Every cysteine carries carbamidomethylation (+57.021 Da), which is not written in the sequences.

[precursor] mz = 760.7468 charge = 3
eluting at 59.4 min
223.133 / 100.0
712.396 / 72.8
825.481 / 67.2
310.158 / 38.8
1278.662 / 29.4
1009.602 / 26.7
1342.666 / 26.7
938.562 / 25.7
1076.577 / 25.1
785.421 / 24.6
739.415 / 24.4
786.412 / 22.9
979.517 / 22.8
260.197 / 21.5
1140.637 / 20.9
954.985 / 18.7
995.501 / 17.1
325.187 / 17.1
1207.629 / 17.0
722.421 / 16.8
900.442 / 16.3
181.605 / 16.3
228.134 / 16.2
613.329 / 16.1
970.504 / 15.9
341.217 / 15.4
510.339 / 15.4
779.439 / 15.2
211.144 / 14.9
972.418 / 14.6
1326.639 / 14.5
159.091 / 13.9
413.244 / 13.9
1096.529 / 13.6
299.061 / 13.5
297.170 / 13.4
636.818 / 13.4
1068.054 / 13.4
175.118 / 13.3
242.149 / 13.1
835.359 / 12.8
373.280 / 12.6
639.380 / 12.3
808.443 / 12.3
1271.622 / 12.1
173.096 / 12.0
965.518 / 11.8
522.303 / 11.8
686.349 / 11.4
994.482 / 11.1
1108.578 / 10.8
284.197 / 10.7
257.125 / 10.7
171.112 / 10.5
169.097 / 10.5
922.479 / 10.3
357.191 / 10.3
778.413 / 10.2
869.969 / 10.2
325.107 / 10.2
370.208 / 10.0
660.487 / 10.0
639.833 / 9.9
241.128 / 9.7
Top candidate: KGENLAVLIAMK[Biotin]M[Oxidation]EHILK [0.90]
Molecular formula: C101H174N26O27S3
Calculated monoisotopic mass: 2279.2204 Da
Mass error: -0.8 ppm
Cleavages seen: 13 of 17
Protein: GM14617p (Mccc1, Q9V9T5)
Position in protein: 647-664
Taxon: Drosophila melanogaster
Neutral mass: 2279.219 Da
Peak assignments:
mz,ion
260.197,y2
373.280,y3
510.339,y4
639.380,y5
786.412,y6
1271.622,y8
1342.666,y9
869.969,y13^2
1076.577,y17^2
613.329,b6
712.396,b7
825.481,b8
413.244,b8^2
938.562,b9
1009.602,b10
1140.637,b11
722.421,y6-CH4SO
1207.629,y8-CH4SO
1278.662,y9-CH4SO
1068.054,y17-NH3^2
169.097,b2-NH3
739.415,prec-CH4SO^3
284.197,int LAV

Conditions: Biological source: Drosophila melanogaster. Sample conditions: material: ovary; extract: streptavidin-enriched biotinylated peptides. Enzymatic digestion was performed using trypsin. Acquisition details: instrument Orbitrap Eclipse, fragmentation HCD.